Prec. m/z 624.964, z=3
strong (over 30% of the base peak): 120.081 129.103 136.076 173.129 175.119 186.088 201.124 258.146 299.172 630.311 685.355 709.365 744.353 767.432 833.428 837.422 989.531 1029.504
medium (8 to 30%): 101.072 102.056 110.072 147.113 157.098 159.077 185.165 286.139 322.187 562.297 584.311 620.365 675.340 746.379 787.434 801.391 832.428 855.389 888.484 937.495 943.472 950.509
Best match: SLGYGYVNFQNPADAEK (prob. 0.90)
Chemical formula: C84H121N21O28; Monoisotopic mass: 1871.8690 Da; Matched intensity: 43%; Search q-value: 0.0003; Protein's organism: Trypanosoma brucei; Neutral mass: 1871.870 Da
Fragment ions: 101.072 is Imm-Q | 102.056 is Imm-E | 120.081 is Imm-F | 129.103 is y1-H2O | 136.076 is Imm-Y | 147.113 is y1 | 173.129 is a2 | 201.124 is b2 | 258.146 is b3 | 630.311 is y6 | 744.353 is y7 | 855.389 is y8-NH3

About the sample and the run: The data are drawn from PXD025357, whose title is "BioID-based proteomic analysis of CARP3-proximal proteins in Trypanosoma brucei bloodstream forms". Species of origin: Trypanosoma brucei. Sample details: material: cells; time: bloodstream form. Proteolytic enzyme: trypsin. The instrument in this experiment was Q Exactive. Where isotope peaks gave a fragment's charge, it was converted to its singly charged m/z.